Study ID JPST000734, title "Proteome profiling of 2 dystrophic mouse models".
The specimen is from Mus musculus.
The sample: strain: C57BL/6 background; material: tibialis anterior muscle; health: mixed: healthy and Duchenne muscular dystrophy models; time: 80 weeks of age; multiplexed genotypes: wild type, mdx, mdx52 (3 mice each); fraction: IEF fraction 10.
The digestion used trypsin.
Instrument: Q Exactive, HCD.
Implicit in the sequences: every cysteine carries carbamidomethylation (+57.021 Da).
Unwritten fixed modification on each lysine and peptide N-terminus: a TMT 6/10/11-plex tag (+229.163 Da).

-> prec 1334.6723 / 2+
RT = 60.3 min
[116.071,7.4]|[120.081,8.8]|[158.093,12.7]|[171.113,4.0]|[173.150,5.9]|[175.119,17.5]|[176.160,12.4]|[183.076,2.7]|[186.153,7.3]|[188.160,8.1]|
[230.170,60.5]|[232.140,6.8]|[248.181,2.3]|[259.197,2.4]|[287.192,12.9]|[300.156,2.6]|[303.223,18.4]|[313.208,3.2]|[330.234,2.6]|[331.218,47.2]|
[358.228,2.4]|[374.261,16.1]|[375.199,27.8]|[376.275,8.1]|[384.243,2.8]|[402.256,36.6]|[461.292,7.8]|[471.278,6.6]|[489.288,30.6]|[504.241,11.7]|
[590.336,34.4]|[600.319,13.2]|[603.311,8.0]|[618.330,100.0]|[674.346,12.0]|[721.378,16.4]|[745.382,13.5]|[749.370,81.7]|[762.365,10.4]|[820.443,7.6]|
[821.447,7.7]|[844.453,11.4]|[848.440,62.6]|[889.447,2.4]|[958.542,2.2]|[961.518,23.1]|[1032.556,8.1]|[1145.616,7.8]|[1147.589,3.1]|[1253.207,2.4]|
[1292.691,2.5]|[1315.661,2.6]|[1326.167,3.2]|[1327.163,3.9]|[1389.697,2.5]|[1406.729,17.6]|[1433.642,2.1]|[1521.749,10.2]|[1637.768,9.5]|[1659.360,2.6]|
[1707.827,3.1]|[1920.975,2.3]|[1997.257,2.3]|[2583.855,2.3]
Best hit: TASEMVLADDNFSTIVAAVEE[Methyl]GR (0.85)
PTMs: methylation on E21
Precursor error: +1.3 ppm
Share of listed intensity explained: 86%
Cleavages seen: 20 of 22
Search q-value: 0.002
Residues whose order the peaks leave open: S13-I15
Ions assigned:
* 175.12 = y1
* 232.14 = y2
* 375.20 = y3
* 504.24 = y4
* 603.31 = y5
* 674.35 = y6
* 745.38 = y7
* 844.45 = y8
* 1145.62 = y11
* 1292.69 = y12
* 1406.73 = y13
* 1521.75 = y14
* 1707.83 = y16
* 331.22 = b1
* 402.26 = b2
* 489.29 = b3
* 618.33 = b4
* 749.37 = b5
* 848.44 = b6
* 961.52 = b7
* 1032.56 = b8
* 1147.59 = b9
* 158.09 = y1-NH3
* 1389.70 = y13-NH3
* 384.24 = b2-H2O
* 471.28 = b3-H2O
* 600.32 = b4-H2O
* 303.22 = a1
* 374.26 = a2
* 461.29 = a3
* 590.34 = a4
* 721.38 = a5
* 820.44 = a6
* 1326.17 = precursor-NH3 2+
* 171.11 = internal VA
* 300.16 = internal LAD
* 120.08 = imm(F)
* 230.17 = intact tag
* 821.45 = a6 isotope